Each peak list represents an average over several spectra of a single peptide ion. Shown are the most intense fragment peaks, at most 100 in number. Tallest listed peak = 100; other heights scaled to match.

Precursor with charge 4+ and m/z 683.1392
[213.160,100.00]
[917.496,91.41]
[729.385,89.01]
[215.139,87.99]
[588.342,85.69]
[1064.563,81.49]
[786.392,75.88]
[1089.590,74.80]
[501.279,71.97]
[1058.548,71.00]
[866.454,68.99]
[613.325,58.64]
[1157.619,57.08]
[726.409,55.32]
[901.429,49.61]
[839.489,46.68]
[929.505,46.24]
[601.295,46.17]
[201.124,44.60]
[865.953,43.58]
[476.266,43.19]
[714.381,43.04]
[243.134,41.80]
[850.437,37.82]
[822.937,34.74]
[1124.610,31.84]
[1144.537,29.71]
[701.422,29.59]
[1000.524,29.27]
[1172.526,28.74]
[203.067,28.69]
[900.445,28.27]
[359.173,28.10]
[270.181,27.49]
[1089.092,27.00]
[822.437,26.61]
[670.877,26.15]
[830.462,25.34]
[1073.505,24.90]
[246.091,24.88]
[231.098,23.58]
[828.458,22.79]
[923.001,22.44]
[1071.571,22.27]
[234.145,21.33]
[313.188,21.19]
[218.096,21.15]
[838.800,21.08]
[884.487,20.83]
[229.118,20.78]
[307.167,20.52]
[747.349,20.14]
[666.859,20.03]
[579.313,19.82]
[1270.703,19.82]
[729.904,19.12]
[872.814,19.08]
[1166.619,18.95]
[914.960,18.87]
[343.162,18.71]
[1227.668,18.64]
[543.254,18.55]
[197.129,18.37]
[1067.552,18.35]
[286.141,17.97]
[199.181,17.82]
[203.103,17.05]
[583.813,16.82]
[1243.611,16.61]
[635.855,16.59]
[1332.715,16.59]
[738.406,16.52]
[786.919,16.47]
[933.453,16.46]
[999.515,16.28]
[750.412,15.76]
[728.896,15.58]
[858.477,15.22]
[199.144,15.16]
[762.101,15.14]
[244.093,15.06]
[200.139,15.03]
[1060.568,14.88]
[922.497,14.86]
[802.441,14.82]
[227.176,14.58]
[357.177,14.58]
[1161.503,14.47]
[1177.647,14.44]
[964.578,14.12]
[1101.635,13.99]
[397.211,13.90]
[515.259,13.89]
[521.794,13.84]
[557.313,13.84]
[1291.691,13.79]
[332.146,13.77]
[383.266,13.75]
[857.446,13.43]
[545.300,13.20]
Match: VLLGVAGFQARAALANLFSELPSKEK
ID confidence: near certain, 99%
Modified residues: none
Chemical formula: C125H205N33O35
Calculated monoisotopic mass: 2728.5276 Da
Protein's organism: Escherichia coli
Fragment annotation: [(213.160, "b2+"), (270.181, "int. LGV"), (313.188, "int. PSK"), (383.266, "b4+"), (588.342, "y5+"), (701.422, "y6+"), (729.904, "y13-NH3++"), (738.406, "y13++"), (830.462, "y7+"), (917.496, "y8+"), (1064.563, "y9+"), (1089.092, "y20++"), (1124.610, "y21++"), (1177.647, "y10+"), (1291.691, "y11+")]

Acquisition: The sample was taken from Escherichia coli. Dissociation method: HCD.